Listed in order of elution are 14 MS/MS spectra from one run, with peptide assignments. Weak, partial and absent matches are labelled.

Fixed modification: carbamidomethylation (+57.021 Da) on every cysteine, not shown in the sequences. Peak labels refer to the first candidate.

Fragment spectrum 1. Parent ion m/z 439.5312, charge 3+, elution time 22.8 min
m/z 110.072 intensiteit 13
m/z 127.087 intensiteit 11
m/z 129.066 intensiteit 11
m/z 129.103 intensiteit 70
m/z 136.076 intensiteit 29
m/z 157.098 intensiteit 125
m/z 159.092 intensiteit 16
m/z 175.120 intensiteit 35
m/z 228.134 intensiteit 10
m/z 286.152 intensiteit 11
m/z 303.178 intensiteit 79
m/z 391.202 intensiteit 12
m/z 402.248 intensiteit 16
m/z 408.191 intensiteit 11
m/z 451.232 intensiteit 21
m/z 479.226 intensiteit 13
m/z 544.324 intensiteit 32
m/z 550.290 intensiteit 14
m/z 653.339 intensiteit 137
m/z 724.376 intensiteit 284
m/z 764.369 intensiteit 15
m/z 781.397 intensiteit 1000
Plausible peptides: no peptide assigned
Observed mass: 1315.572 Da

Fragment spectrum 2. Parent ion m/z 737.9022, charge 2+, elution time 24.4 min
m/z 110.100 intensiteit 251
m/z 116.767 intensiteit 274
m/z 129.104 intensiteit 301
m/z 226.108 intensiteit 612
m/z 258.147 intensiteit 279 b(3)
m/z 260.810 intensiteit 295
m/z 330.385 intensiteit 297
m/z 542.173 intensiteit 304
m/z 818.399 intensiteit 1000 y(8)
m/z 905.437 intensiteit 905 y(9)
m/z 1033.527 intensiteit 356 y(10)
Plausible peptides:
#1 LGSIAKSPTSETGAR, 90%
Intensity explained: 52%; Bonds covered: 4 of 14; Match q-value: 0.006; Species: Pogona vitticeps; Observed mass: 1473.790 Da

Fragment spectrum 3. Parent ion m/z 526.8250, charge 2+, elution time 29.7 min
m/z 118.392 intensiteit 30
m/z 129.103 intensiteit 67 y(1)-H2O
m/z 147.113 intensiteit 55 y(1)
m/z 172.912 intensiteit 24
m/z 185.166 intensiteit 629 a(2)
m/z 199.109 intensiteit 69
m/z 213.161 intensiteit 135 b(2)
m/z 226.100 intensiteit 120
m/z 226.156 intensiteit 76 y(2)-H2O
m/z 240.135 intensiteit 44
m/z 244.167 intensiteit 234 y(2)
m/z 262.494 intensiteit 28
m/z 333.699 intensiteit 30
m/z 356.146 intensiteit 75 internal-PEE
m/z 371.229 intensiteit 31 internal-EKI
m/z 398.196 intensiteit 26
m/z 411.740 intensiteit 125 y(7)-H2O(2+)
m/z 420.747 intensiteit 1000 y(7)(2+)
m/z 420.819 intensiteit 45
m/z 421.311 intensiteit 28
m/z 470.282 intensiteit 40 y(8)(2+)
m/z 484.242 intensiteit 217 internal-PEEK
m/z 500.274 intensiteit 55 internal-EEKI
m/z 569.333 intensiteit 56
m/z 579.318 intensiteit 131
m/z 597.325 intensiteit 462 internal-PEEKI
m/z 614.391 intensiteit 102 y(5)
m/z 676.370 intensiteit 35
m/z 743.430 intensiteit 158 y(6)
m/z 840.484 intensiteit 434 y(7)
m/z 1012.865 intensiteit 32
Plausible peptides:
#1 IVPEEKIPK, 95%
Intensity explained: 85%; Bonds covered: 6 of 8; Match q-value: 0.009; Species: Pogona vitticeps; Observed mass: 1051.635 Da

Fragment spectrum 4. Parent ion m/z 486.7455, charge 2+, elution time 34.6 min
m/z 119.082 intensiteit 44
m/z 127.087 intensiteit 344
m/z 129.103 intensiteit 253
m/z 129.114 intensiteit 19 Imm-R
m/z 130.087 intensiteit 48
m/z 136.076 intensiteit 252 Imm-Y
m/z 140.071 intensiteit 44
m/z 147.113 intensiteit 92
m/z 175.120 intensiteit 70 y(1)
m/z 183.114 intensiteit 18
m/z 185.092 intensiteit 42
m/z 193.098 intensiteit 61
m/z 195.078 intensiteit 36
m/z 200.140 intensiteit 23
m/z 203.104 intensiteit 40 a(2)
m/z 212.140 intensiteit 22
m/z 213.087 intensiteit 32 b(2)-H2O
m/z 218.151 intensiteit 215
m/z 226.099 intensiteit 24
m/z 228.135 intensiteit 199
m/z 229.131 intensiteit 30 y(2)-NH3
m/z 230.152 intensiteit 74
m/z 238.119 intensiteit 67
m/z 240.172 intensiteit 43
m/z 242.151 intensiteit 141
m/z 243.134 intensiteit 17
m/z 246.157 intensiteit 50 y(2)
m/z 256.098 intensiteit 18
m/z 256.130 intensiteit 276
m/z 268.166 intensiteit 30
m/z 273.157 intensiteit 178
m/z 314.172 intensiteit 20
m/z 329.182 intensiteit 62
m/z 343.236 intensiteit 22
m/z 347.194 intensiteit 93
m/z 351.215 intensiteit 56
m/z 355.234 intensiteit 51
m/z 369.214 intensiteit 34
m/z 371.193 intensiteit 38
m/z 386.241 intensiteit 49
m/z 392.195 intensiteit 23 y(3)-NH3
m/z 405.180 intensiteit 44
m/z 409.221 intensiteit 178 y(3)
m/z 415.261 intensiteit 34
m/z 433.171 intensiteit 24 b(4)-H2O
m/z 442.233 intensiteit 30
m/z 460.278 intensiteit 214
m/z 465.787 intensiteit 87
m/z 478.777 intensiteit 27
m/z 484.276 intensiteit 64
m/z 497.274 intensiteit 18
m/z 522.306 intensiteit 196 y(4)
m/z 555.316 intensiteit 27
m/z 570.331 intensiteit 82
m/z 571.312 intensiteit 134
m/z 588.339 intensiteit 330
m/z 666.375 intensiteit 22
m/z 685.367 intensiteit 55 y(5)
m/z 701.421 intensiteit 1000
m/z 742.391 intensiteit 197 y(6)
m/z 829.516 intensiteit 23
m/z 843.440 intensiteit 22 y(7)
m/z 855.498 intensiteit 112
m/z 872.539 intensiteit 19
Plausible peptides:
#1 ETGYLYAR, 99%
Intensity explained: 19%; Bonds covered: 7 of 7; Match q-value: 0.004; Observed mass: 971.476 Da

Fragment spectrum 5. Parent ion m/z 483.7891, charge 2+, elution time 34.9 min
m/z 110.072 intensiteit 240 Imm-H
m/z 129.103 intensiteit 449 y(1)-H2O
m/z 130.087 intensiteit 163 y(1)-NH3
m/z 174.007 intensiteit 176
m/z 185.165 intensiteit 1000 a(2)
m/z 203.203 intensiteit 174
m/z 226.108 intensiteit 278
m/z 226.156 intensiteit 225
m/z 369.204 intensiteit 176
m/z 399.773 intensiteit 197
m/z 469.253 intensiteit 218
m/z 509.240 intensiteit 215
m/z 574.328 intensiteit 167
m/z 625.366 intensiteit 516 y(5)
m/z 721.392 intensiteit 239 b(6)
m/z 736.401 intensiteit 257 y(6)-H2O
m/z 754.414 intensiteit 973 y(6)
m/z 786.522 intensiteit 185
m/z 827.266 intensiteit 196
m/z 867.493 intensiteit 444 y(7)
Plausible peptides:
#1 VLELEHVK, 90%
Intensity explained: 66%; Bonds covered: 4 of 7; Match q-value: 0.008; Species: Pogona vitticeps; Observed mass: 965.564 Da

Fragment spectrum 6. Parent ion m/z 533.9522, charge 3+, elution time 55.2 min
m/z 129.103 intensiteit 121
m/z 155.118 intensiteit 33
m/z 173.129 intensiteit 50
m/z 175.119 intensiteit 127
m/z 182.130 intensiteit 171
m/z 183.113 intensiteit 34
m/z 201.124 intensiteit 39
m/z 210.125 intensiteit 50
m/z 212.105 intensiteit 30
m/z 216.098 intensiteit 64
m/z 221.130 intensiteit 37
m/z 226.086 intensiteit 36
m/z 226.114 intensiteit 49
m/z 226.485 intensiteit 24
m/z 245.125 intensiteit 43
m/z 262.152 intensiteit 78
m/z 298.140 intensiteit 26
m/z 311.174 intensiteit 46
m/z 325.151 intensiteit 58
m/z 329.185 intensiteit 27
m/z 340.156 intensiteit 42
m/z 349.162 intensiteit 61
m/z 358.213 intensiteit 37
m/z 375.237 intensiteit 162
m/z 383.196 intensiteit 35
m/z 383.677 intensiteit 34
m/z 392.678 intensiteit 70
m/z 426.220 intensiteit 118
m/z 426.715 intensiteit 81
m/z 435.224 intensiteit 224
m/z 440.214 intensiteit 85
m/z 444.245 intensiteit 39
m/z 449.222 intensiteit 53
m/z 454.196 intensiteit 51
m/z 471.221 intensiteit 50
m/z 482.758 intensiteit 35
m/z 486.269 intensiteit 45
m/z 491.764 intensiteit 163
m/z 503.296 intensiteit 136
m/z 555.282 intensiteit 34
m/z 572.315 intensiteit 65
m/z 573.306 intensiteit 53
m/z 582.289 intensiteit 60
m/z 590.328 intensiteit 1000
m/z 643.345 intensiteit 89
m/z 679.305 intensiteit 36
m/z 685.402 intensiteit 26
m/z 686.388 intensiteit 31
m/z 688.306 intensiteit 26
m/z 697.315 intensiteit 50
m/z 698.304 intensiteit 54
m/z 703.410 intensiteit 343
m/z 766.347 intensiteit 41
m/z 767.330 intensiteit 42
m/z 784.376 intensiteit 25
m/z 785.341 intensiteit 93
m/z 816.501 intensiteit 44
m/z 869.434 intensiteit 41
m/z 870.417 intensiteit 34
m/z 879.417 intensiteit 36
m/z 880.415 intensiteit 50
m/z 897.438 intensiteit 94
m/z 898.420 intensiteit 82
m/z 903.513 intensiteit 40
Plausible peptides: unassigned
Observed mass: 1598.835 Da

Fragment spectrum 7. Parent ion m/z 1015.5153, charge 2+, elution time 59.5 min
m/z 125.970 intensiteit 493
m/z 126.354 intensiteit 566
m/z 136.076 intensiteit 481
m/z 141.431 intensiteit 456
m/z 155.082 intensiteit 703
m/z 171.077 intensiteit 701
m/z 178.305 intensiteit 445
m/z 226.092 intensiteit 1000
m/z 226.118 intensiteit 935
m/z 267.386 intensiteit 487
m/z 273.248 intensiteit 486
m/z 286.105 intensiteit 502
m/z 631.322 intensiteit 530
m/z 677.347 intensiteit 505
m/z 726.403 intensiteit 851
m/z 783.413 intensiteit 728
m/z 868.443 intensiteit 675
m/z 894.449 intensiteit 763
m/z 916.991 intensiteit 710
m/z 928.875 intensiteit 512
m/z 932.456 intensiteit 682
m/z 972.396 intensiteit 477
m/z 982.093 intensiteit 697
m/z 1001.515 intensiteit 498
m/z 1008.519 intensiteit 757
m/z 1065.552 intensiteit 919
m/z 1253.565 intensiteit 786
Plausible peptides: unidentified
Observed mass: 2029.016 Da

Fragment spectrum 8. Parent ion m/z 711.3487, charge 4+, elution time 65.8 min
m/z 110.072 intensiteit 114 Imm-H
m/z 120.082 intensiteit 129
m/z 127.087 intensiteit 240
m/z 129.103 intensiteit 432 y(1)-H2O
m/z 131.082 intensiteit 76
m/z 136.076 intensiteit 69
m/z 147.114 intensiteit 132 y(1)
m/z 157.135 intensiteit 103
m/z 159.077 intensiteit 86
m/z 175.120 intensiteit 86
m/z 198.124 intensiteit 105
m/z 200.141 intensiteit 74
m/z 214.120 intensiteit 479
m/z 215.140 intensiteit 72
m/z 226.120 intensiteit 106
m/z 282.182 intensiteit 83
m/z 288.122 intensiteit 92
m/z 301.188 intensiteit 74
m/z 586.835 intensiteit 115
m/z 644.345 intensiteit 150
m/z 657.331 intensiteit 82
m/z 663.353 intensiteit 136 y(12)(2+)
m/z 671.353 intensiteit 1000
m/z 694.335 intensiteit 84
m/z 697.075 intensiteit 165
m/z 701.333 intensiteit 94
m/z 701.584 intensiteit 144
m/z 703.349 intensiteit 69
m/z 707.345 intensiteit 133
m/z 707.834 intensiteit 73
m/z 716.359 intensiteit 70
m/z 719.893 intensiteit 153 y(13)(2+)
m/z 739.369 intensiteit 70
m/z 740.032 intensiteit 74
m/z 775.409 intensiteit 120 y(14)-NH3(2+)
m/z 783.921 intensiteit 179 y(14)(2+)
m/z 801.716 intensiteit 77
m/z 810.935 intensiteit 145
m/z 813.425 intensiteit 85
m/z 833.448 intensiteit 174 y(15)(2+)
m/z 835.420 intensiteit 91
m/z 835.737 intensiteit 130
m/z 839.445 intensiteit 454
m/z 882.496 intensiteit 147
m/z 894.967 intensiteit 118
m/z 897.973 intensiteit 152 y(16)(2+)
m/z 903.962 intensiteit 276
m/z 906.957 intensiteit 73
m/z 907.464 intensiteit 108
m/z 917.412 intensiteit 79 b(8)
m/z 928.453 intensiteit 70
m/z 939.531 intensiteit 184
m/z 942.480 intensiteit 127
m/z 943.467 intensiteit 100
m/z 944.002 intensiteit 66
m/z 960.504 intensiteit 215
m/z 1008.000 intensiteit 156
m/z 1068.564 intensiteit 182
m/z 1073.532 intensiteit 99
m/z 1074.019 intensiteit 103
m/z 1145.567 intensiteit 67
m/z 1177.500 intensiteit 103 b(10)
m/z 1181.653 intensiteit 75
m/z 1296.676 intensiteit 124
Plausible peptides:
#1 KMEGDLNEMEVQLSHANRLAAETQK, 90%
Intensity explained: 19%; Bonds covered: 7 of 24; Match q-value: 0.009; Species: Pogona vitticeps; Observed mass: 2841.366 Da
Apparently also in the isolation window: VNIEGPNLDIEGPGGELKGPK (3+, m/z 711.71): 214.120 -> b(2); 301.188 -> y(3); 939.531 -> y(10); 1181.653 -> y(12); 1296.676 -> y(13)

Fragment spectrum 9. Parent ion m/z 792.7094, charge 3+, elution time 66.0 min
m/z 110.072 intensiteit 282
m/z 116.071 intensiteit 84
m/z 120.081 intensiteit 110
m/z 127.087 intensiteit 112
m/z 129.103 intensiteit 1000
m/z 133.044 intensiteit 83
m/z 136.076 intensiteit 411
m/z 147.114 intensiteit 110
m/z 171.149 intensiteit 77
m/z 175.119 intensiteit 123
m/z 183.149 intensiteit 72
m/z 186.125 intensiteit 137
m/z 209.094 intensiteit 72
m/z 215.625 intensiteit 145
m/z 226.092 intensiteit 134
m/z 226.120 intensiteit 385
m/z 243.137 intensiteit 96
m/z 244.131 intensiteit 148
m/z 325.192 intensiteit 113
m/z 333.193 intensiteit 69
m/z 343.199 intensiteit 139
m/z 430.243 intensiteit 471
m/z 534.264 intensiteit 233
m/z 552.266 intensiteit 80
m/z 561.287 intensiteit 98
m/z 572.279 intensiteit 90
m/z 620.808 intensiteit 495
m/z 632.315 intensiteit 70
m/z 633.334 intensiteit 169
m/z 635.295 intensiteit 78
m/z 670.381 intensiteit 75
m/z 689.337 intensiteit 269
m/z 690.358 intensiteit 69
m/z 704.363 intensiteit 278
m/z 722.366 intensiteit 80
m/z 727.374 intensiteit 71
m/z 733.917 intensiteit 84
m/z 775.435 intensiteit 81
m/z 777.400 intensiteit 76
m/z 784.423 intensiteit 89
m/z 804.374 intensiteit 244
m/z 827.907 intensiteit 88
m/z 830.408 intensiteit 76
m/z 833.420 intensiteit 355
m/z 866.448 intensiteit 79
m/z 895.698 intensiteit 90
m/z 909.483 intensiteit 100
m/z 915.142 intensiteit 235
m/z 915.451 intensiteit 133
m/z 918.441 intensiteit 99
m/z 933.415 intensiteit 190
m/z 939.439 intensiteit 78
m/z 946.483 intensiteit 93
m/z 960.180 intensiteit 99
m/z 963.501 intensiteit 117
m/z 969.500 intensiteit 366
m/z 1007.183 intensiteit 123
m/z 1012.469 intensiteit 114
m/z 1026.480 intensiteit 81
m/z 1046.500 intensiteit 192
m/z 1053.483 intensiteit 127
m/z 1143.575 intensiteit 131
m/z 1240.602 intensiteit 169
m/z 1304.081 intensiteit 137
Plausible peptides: unassigned
Observed mass: 2375.106 Da

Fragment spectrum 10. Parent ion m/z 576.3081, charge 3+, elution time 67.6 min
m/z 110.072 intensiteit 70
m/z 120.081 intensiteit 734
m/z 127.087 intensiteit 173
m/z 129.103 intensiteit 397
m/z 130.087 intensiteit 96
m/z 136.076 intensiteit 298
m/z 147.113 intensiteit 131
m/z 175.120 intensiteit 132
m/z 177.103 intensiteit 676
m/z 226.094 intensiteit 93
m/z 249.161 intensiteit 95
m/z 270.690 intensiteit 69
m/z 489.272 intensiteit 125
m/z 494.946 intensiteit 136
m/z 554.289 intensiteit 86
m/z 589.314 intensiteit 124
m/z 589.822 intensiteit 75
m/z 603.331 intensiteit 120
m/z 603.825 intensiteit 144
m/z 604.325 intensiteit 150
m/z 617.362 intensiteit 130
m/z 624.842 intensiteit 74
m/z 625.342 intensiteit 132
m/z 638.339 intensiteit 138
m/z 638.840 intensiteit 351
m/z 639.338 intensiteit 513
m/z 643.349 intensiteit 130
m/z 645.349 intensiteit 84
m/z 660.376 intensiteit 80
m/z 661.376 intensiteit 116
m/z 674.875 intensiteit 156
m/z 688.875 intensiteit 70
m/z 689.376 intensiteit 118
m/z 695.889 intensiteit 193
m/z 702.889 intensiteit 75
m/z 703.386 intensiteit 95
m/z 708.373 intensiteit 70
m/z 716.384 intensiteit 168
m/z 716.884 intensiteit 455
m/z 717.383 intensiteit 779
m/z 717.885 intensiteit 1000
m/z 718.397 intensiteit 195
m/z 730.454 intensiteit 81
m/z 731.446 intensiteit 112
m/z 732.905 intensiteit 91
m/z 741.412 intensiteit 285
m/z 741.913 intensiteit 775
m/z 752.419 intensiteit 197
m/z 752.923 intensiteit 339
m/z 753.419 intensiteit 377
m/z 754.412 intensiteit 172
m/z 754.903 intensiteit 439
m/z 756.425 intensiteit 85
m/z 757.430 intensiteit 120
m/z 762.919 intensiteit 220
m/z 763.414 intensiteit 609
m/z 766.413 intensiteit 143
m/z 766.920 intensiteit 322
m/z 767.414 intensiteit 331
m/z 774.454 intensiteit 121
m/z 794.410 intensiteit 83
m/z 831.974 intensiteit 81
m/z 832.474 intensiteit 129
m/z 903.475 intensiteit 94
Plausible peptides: no reliable match
Observed mass: 1725.902 Da

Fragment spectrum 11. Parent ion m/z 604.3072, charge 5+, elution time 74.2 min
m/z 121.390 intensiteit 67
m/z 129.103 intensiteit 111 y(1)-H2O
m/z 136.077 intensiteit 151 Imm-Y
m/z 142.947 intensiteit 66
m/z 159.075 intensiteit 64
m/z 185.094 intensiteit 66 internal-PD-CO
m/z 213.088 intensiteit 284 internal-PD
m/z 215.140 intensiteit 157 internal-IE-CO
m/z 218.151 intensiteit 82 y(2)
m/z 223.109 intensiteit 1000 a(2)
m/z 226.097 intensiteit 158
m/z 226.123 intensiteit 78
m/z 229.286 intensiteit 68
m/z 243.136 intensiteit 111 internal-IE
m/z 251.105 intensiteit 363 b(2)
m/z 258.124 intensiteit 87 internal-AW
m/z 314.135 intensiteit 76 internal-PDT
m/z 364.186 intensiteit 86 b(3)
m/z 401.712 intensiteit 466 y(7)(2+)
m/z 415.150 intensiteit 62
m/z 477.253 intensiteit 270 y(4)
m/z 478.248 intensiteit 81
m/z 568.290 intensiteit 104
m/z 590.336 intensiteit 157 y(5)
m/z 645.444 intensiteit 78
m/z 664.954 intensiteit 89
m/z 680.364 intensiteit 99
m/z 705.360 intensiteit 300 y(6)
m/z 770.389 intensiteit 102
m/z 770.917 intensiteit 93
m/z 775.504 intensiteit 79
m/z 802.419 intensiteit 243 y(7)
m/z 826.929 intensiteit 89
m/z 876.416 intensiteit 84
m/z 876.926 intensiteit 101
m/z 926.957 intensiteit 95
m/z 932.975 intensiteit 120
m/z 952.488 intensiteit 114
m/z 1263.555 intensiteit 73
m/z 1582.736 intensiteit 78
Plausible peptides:
#1 SYIEAWEADKTKIHVMPDTPDIMQAK, 90%
Intensity explained: 66%; Bonds covered: 7 of 25; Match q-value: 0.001; Species: Pogona vitticeps; Observed mass: 3016.500 Da

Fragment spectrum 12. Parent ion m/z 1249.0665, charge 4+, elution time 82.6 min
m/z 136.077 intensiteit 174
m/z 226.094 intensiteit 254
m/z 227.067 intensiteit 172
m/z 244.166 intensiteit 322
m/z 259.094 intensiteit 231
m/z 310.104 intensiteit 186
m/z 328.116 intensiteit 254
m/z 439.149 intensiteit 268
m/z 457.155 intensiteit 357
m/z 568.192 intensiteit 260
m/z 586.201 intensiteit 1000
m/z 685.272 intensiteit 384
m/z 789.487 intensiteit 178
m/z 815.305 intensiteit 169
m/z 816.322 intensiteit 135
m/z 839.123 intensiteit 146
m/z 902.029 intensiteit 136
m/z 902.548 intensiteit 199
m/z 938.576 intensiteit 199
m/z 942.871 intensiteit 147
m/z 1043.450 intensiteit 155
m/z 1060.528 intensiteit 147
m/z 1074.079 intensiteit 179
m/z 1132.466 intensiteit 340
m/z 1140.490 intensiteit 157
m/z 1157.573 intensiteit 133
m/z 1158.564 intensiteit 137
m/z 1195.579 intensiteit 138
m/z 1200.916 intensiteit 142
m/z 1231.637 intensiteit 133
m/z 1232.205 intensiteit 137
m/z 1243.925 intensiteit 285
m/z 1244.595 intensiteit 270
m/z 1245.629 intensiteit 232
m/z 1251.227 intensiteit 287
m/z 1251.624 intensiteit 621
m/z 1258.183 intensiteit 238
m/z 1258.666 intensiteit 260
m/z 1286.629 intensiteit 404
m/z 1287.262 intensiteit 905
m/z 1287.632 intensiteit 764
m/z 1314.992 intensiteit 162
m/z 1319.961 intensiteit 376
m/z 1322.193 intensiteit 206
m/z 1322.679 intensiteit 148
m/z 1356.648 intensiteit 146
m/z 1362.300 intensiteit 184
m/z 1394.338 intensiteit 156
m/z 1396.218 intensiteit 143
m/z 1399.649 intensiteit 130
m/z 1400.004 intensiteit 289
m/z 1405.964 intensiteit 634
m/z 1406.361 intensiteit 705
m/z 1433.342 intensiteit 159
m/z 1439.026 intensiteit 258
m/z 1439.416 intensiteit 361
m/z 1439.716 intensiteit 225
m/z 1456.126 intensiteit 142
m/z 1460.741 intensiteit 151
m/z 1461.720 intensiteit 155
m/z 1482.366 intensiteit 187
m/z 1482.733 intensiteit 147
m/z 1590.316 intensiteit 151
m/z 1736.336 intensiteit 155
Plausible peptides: unassigned
Observed mass: 4992.237 Da

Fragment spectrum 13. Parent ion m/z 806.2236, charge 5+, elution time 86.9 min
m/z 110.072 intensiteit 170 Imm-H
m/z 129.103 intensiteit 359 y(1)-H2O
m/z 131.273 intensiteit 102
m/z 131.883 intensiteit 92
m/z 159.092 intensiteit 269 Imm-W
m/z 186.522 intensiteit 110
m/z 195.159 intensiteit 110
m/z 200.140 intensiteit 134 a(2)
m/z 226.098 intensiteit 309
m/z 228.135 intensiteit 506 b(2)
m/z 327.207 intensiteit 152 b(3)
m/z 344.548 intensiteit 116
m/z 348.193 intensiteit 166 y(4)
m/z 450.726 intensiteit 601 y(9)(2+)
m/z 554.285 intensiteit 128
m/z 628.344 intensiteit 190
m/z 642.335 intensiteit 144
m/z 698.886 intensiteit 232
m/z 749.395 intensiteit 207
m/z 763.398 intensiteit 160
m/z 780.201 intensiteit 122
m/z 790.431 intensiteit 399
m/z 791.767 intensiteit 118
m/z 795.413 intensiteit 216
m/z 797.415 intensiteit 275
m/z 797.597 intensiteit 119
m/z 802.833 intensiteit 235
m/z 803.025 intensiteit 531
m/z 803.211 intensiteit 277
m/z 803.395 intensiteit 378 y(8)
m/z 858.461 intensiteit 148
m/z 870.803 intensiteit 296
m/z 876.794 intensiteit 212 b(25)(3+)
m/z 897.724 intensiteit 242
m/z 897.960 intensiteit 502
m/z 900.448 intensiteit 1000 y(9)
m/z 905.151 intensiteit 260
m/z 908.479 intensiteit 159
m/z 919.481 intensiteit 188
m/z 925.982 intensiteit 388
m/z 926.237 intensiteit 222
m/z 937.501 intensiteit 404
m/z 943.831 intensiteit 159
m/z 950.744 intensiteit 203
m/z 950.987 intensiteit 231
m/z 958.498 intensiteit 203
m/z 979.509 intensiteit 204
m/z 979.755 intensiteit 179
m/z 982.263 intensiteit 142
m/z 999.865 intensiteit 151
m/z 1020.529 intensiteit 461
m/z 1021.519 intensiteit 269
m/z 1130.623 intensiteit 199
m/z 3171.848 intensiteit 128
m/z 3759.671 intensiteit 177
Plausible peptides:
#1 LNVLGRPGPPEGPIKFEAISADHMTISWLPPKDDGGSK, 60%
#2 anything else, 40%
Observed mass: 4026.082 Da

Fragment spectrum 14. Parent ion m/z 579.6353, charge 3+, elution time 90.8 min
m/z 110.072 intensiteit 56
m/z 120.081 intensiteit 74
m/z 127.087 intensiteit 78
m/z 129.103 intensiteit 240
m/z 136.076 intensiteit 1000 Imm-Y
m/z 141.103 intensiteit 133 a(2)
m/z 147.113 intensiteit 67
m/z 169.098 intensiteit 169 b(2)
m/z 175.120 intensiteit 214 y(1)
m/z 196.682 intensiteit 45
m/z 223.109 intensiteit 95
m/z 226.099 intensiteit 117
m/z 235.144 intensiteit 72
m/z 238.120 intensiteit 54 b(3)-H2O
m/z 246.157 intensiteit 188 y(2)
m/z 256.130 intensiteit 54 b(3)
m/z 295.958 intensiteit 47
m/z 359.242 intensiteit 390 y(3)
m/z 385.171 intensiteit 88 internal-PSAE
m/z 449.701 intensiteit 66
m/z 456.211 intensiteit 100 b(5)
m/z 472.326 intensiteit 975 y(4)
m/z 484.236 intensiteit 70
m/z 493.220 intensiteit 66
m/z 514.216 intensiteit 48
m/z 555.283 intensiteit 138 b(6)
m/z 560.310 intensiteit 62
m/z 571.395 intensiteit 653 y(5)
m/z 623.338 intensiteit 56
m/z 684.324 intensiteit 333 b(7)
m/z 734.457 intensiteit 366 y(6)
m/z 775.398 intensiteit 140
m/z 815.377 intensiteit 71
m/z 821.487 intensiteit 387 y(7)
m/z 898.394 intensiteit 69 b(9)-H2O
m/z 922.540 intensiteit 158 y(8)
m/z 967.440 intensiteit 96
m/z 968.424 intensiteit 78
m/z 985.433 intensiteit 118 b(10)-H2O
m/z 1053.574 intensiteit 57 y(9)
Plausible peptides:
#1 APSAEVEMTSYVLLAR, 99%
Intensity explained: 77%; Bonds covered: 13 of 15; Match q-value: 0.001; Species: Pogona vitticeps; Observed mass: 1735.884 Da

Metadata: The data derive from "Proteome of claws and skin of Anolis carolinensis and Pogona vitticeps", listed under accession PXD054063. Species listed for the study: Anolis carolinensis and Pogona vitticeps. The peptides come from proteins digested with trypsin. Fragmentation: HCD; instrument: Orbitrap Exploris 480.